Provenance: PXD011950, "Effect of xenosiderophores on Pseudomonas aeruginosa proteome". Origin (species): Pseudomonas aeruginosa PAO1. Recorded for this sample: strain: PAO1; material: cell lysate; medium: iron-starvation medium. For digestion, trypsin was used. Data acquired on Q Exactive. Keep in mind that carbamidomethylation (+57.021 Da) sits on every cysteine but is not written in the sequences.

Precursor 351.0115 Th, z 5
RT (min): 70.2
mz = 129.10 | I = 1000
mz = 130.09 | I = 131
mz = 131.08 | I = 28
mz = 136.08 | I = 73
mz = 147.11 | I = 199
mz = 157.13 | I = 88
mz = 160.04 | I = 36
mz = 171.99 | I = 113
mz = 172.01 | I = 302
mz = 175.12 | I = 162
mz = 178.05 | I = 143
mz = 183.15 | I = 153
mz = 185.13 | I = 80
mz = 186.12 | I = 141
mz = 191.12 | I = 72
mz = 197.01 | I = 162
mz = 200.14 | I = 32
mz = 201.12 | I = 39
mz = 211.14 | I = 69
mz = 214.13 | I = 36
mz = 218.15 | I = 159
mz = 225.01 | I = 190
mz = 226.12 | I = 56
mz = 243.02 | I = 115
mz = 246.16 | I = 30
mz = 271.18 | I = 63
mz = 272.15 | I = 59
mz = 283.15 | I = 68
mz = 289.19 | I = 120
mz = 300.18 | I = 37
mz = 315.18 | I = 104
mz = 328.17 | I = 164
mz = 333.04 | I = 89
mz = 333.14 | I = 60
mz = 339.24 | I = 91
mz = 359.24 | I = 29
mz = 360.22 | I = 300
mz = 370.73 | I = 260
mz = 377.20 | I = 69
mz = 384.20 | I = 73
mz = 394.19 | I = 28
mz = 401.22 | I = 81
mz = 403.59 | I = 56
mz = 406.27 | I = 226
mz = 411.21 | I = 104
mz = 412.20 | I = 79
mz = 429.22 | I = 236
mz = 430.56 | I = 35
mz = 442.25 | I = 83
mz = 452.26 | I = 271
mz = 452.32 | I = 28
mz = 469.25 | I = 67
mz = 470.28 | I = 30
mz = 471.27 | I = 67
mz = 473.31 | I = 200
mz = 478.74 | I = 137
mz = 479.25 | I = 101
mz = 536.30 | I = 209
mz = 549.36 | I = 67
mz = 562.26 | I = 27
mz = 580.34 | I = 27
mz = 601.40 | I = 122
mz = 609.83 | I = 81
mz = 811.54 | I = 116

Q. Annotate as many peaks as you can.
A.
147.11 y1 +K
218.15 y2 +A
289.19 y3 +A
360.22 y4 +A
473.31 y5 +I
601.40 y6 +K
811.54 y8 +PI
406.27 y8^2
271.18 y8^3
549.36 y11^2 +TGK
315.18 b3 +TGR
429.22 b4 +N
129.10 y1-H2O
130.09 y1-NH3
200.14 y2-H2O
201.12 y2-NH3
411.21 b4-H2O
412.20 b4-NH3
131.08 a2
401.22 a4
328.17 int. GRN
339.24 int. KPI
452.32 int. PIKI

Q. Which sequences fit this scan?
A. TGRNPQTGKPIKIAAAK
Posterior probability: 99%

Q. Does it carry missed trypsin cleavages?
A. Yes, 2: after R3 and K12.

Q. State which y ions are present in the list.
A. y1, y2, y3, y4, y5, y6, y8 and y11.